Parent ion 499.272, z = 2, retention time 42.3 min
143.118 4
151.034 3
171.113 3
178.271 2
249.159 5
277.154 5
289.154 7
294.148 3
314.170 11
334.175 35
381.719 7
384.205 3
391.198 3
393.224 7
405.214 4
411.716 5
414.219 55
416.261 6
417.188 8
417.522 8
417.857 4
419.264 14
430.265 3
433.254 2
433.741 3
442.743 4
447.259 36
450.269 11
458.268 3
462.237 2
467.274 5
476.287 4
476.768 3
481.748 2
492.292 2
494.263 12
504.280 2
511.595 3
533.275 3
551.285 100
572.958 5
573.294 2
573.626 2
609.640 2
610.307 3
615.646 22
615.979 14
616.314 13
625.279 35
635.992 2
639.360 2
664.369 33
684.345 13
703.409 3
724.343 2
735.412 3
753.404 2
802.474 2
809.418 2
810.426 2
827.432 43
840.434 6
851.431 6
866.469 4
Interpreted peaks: 143.12 (a2), 171.11 (b2), 249.16 (int IY-CO), 277.15 (int IY), 294.15 (y2), 334.18 (b3), 405.21 (y7-H2O++), 414.22 (y7++), 419.26 (a4), 430.27 (y4-CH4SO), 447.26 (b4), 467.27 (prec-CH4SO++), 476.29 (a5), 494.26 (y4), 504.28 (b5), 533.28 (y5-H2O), 551.29 (y5), 664.37 (y6), 809.42 (y7-H2O), 827.43 (y7), 851.43 (b8)
ID: GIYIGSIM[+15.9949]K
Reliability: 99%
Modifications: oxidation on M8; Chemical formula: C45H76N10O13S; Intensity explained: 60%; Backbone bonds with an ion: 6 of 8; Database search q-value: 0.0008; Precursor neutral mass: 996.529 Da; Residues whose order the peaks leave open: G1-I2, S6-I7

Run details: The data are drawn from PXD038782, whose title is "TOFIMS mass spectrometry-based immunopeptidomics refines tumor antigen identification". The origin of the sample is Homo sapiens. Protease digestion: not performed. Fragmentation by CID.